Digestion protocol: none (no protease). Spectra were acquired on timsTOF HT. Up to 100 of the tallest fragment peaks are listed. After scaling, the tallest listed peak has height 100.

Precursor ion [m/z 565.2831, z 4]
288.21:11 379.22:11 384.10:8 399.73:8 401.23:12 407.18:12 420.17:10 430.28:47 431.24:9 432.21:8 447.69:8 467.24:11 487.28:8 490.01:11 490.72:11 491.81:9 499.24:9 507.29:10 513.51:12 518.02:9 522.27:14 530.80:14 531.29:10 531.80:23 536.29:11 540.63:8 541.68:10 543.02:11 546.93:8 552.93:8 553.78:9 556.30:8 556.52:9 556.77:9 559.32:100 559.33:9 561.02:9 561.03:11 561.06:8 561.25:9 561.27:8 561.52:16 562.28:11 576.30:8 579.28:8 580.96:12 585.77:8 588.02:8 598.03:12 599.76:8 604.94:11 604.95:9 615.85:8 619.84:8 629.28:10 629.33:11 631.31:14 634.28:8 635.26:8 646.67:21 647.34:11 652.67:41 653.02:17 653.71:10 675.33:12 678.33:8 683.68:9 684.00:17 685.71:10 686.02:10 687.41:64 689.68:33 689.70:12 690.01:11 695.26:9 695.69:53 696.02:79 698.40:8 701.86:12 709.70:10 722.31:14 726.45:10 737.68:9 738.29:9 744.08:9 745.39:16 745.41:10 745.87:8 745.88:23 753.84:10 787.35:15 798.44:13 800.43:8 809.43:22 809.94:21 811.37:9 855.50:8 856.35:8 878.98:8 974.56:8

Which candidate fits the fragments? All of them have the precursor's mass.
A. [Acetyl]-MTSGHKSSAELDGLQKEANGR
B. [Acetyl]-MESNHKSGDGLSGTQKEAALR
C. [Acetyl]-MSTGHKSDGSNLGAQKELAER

Chosen: B ([Acetyl]-MESNHKSGDGLSGTQKEAALR). How many b and y ions match? 1 for A, 14 for B and 2 for C.

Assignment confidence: fairly high, 90%
Ions assigned: 430.28 -> y4, 559.32 -> y5, 687.41 -> y6, 487.28 -> y9++, 530.80 -> y10++, 615.85 -> y12++, 701.86 -> y14++, 745.39 -> y15++, 809.43 -> y16++, 652.67 -> y19+++, 695.69 -> y20+++, 856.35 -> b7, 599.76 -> b11++, 722.31 -> b14++, 798.44 -> y7-NH3, 399.73 -> y7-NH3++, 800.43 -> y16-H2O++, 420.17 -> b7-NH3++, 634.28 -> b12-H2O++, 561.02 -> p-NH3++++, 696.02 -> y20+++ isotope, 745.88 -> y15++ isotope